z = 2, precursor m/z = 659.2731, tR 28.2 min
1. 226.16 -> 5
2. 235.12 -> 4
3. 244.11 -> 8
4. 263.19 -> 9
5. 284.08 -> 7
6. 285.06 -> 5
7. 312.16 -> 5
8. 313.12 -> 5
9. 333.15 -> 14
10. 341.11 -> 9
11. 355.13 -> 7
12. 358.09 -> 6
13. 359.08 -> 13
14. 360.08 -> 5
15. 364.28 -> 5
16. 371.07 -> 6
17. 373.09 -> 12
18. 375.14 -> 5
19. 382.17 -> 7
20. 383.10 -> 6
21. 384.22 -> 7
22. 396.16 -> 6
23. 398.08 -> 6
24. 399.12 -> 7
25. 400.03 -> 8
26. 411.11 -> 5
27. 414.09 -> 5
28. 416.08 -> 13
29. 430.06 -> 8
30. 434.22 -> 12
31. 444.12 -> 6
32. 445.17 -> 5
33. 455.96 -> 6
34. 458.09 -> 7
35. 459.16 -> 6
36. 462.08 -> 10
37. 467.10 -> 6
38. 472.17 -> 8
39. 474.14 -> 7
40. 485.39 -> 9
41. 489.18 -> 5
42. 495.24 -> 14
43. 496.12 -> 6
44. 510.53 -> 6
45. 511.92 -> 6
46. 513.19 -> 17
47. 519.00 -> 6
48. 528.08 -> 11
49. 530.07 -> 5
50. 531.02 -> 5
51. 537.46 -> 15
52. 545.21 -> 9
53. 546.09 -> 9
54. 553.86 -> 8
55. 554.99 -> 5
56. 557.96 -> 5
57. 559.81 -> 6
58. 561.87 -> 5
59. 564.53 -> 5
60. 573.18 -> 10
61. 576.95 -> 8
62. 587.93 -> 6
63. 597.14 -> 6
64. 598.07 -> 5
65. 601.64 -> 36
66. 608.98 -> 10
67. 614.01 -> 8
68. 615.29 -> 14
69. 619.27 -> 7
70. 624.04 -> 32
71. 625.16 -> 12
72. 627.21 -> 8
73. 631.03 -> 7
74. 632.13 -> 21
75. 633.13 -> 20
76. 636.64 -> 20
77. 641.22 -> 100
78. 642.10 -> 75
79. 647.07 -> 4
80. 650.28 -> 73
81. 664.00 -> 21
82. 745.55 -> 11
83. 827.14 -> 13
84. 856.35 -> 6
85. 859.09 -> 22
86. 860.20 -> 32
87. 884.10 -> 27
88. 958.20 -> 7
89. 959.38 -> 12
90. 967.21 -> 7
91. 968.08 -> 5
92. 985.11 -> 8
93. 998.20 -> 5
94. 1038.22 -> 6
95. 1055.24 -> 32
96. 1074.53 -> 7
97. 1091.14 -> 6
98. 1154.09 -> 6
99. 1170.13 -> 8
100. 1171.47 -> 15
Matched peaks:
650.28	precursor-H2O 2+
1055.24	y9
884.10	y7
664.00	y5
1171.47	b10
333.15	y2
827.14	y6
416.08	b4-H2O
528.08	y9 2+
462.08	y3
985.11	b9
967.21	b9-H2O
444.12	y3-H2O
1038.22	y9-NH3
998.20	y8
647.07	y5-NH3
Possible peptides: {"FDGNGYSDEWK": "99%"}
Mods: none | Elemental formula: C59H76N14O21 | Monoisotopic mass: 1316.5309 Da | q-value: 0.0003 | Neutral mass: 1316.532 Da | Order not shown by the fragments: F1-D2, S7-D8

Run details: Protein cleavage by trypsin. Data were collected with CID fragmentation on Orbitrap Fusion Lumos. The fragment scans are low resolution (about ±0.5 m/z).